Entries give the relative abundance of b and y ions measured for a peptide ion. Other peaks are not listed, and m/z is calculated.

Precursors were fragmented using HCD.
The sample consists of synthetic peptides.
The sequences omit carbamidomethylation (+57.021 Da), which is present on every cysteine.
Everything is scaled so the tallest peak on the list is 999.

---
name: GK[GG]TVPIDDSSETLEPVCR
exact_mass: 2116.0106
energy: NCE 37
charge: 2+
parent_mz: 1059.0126
mz_values: [1617.742,531.271,1177.552,1292.579,874.445,1407.606,300.167,401.214,660.313,175.119,773.397,1090.520,1520.690,1003.488,1716.811,335.150,500.283]
intensity_values: [999,699,529,280,230,220,200,170,130,110,100,80,80,60,60,50,50]
ion: ["y(14)","y(4)","y(10)","y(11)","y(7)","y(12)","b(2)","b(3)","y(5)","y(1)","y(6)","y(9)","y(13)","y(8)","y(15)","y(2)","b(4)"]

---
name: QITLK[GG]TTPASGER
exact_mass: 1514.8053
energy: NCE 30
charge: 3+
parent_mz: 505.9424
mz_values: [616.305,308.656,448.215,519.252,818.400,717.353,242.150,530.773,175.119,361.183,343.198,359.180,637.839,587.315,1060.538]
intensity_values: [999,400,200,190,90,80,40,40,30,30,20,20,20,10,10]
ion: ["y(6)","y(6)^2","y(4)","y(5)","y(8)","y(7)","b(2)","y(9)^2","y(1)","y(3)","b(3)","y(7)^2","y(11)^2","y(10)^2","y(9)"]

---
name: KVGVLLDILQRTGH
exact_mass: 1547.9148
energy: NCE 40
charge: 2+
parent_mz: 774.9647
mz_values: [156.077,824.474,939.501,1052.585,1165.669,711.390,1321.759,598.306,470.247,213.098,314.146,384.261,228.171,285.192,497.345,1420.827,725.456,1264.737,610.429,583.338,838.540,697.430,951.624]
intensity_values: [999,746,626,537,492,373,328,209,179,149,134,134,119,104,89,75,60,60,45,30,30,15,15]
ion: ["y(1)","y(7)","y(8)","y(9)","y(10)","y(6)","y(12)","y(5)","y(4)","y(2)","y(3)","b(4)","b(2)","b(3)","b(5)","y(13)","b(7)","y(11)","b(6)","y(10)^2","b(8)","b(13)^2","b(9)"]

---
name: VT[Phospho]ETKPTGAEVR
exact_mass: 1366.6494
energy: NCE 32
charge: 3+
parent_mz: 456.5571
mz_values: [729.389,274.187,531.289,632.336,365.198,429.246,857.484,175.119,403.230,479.769,958.532,474.267,544.291]
intensity_values: [999,130,110,90,70,70,50,40,40,40,30,20,20]
ion: ["y(7)","y(2)","y(5)","y(6)","y(7)^2","y(8)^2","y(8)","y(1)","y(3)","y(9)^2","y(9)","y(4)","y(10)^2"]